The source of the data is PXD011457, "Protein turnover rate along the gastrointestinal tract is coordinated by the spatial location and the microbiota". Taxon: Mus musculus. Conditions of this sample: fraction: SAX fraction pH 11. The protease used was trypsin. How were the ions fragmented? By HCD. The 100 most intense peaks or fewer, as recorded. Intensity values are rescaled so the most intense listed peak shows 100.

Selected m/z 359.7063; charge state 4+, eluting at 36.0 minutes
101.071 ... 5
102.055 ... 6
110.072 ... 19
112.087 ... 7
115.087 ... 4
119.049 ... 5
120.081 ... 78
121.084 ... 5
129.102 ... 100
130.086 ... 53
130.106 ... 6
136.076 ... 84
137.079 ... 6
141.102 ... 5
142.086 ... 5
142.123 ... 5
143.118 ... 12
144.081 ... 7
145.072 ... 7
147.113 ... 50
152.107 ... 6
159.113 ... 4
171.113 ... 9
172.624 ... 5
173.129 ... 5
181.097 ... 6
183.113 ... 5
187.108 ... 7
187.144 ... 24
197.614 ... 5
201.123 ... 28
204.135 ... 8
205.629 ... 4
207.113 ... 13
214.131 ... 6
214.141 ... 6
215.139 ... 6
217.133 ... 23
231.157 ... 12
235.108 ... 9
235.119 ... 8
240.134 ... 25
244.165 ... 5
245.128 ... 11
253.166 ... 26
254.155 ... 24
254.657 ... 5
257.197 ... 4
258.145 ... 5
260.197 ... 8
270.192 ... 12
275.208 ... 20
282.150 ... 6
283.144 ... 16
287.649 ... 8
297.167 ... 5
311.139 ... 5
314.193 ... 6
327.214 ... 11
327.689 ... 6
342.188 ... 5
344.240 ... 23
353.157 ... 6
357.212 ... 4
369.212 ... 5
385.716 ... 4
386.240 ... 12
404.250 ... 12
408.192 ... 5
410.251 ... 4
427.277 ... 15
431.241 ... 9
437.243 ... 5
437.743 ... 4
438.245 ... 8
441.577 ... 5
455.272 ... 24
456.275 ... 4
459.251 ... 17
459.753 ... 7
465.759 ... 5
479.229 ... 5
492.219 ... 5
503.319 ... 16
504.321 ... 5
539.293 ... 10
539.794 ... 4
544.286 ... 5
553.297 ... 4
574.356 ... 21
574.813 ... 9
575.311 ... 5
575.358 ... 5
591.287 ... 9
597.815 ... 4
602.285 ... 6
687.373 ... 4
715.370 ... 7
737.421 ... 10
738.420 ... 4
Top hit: LRGQPFYAVEKK
Posterior probability: 0.99
PTMs: none; Molecular formula: C67H106N18O17; Error: -1.6 ppm; Explained intensity: 54%; Cleavages seen: 10 of 11; Taxon: Mus musculus; Observed mass: 1434.796 Da; Residues the ladder does not order: P5-F6
Annotation: 147.11 is y1 | 275.21 is y2 | 404.25 is y3 | 503.32 is y4 | 574.36 is y5 | 737.42 is y6 | 369.21 is y6²⁺ | 441.58 is y11³⁺ | 270.19 is b2 | 327.21 is b3 | 455.27 is b4 | 129.10 is y1-H2O | 130.09 is y1-NH3 | 257.20 is y2-H2O | 386.24 is y3-H2O | 574.81 is y10-H2O²⁺ | 253.17 is b2-NH3 | 438.25 is b4-NH3 | 427.28 is a4 | 342.19 is int(RGQ) | 357.21 is int(VEK) | 408.19 is int(PFY) | 479.23 is int(PFYA) | 101.07 is imm. Q | 102.06 is imm. E | 112.09 is imm. R-NH3 | 120.08 is imm. F | 136.08 is imm. Y | 121.08 is imm. F iso1 | 130.11 is y1-H2O iso1 | 137.08 is imm. Y iso1 | 456.28 is b4 iso1 | 504.32 is y4 iso1 | 575.31 is y10-H2O²⁺ iso1 | 575.36 is y5 iso1 | 738.42 is y6 iso1